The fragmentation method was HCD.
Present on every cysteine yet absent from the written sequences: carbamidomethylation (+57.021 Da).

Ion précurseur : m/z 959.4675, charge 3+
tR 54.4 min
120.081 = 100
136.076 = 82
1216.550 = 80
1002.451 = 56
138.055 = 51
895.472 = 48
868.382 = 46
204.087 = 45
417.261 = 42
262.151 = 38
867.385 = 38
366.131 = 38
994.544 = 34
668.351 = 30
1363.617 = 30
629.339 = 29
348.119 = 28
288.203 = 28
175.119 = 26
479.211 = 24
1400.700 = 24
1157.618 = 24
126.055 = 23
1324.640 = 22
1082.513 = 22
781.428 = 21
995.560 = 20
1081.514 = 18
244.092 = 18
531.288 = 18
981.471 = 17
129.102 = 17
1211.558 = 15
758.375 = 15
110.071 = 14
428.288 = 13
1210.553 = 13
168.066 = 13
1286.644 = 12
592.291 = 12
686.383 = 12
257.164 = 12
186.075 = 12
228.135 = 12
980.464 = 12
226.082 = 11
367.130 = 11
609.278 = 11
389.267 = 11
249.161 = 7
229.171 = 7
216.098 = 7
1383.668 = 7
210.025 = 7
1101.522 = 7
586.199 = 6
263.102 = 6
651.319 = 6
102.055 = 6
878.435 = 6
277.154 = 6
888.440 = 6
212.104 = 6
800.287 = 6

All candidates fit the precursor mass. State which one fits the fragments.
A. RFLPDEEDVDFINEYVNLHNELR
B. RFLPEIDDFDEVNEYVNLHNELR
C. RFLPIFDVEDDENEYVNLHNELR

The answer is A. How many b and y ions match? 18 for A, 11 for B and 11 for C.

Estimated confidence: firm
Fragment ions: {"y1": 175.119, "y2": 288.203, "y4": 531.288, "y5": 668.351, "y6": 781.428, "y7": 895.472, "y8": 994.544, "y9": 1157.618, "y10": 1286.644, "y11": 1400.700, "y14++": 888.440, "b3": 417.261, "b5": 629.339, "b6": 758.375, "b8": 1002.451, "b9": 1101.522, "b10": 1216.550, "b11": 1363.617, "y5-NH3": 651.319, "y7-NH3": 878.435, "y11-NH3": 1383.668, "a3": 389.267, "int. NE-CO": 216.098, "int. NE-H2O": 226.082, "int. IN": 228.135, "int. NE": 244.092, "int. DF": 263.102, "int. PDEED": 586.199, "imm E": 102.055, "imm H": 110.071, "imm F": 120.081, "imm Y": 136.076}